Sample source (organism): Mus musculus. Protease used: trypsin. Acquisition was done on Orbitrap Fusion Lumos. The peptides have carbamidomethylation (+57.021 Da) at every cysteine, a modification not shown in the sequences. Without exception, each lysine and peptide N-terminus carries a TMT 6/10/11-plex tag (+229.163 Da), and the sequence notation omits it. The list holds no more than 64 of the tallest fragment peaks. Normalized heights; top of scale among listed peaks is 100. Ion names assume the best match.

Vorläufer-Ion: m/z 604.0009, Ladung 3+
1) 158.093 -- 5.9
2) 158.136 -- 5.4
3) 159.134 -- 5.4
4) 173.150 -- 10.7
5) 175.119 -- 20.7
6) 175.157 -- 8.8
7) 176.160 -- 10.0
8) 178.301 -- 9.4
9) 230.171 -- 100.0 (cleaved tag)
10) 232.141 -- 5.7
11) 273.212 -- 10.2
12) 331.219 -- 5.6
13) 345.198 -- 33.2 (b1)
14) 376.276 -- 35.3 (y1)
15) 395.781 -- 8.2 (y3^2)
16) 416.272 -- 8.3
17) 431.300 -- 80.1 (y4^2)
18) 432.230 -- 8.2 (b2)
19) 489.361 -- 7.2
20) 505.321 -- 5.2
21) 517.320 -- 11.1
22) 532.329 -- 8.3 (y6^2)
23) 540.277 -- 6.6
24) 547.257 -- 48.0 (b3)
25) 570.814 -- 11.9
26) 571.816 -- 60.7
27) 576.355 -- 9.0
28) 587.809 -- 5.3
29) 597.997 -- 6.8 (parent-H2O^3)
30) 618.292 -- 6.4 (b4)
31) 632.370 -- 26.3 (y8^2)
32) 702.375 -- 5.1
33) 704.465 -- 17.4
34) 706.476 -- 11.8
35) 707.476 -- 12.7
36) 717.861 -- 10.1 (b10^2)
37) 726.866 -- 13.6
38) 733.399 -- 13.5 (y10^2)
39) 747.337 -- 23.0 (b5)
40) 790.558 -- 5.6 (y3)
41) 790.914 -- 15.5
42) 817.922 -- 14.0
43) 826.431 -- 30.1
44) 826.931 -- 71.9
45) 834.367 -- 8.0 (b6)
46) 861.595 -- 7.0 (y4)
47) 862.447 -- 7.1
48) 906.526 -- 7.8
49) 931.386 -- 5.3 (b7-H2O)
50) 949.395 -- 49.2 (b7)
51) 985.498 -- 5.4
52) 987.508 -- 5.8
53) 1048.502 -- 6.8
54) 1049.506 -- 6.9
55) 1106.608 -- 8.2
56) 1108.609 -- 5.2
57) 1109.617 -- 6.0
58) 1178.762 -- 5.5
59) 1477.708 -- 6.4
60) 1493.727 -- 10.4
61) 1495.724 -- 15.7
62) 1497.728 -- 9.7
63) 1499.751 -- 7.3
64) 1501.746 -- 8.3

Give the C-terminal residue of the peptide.
Lysine (K)

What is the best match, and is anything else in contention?
DSDAESDAGKK (almost certain)

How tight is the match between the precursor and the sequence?
Calculation gives m/z 603.9981, hence an error of +4.6 ppm.

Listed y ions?
y1, y3, y4, y6, y8 and y10.